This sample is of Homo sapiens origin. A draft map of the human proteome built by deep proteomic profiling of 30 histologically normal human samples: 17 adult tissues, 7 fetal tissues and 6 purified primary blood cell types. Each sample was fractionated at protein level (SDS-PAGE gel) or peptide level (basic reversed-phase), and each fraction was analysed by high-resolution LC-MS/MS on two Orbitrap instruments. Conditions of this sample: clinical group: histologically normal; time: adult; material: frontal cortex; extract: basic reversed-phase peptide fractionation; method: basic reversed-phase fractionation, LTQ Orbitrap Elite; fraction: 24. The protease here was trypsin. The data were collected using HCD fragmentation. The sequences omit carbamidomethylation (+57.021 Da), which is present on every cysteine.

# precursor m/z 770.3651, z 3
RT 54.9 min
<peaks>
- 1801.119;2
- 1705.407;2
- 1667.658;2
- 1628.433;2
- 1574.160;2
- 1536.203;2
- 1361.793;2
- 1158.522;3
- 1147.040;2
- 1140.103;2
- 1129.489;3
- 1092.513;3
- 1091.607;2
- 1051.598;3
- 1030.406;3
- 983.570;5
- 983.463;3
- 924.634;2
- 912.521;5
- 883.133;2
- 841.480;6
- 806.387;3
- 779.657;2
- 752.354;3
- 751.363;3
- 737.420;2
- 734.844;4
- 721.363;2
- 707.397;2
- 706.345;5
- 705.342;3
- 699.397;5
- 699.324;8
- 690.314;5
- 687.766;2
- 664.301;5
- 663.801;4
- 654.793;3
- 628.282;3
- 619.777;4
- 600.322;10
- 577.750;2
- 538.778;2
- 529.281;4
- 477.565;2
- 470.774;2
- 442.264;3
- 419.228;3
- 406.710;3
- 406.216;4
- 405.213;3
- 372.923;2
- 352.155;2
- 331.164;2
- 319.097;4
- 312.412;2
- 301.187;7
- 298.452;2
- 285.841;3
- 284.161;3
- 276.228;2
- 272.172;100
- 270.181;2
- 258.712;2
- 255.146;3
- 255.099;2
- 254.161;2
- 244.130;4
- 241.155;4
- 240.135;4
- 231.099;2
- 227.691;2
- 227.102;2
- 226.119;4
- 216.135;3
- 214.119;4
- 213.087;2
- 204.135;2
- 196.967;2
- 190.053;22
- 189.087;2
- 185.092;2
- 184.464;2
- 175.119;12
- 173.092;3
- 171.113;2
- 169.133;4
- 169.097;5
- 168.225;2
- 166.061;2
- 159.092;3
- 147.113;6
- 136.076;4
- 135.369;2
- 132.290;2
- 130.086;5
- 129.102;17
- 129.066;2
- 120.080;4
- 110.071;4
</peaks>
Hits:
1. (ac)-M(ox)EPSHKDAETAAAAAAVAAADPR | 90%
Mods: acetylation on the N-terminus and oxidation on M1
Chemical formula: C95H153N29O36S
Error: -0.8 ppm
Source protein: Protein stum homolog (STUM, Q69YW2)
Protein positions: 1-23
Organism: Homo sapiens
Measured neutral mass: 2308.073 Da
Order not fixed by the main ion series: P3-V17, A19-D21
Peaks accounted for: 175.12 -> y(1); 272.17 -> y(2); 529.28 -> y(5); 600.32 -> y(6); 190.05 -> b(1); 319.10 -> b(2); 254.16 -> y(2)-H2O; 255.15 -> y(2)-NH3; 255.10 -> b(2)-CH4SO; 654.79 -> b(12)-H2O^2; 214.12 -> int. AAA; 226.12 -> int. TAA-H2O; 244.13 -> int. TAA; 110.07 -> Imm-H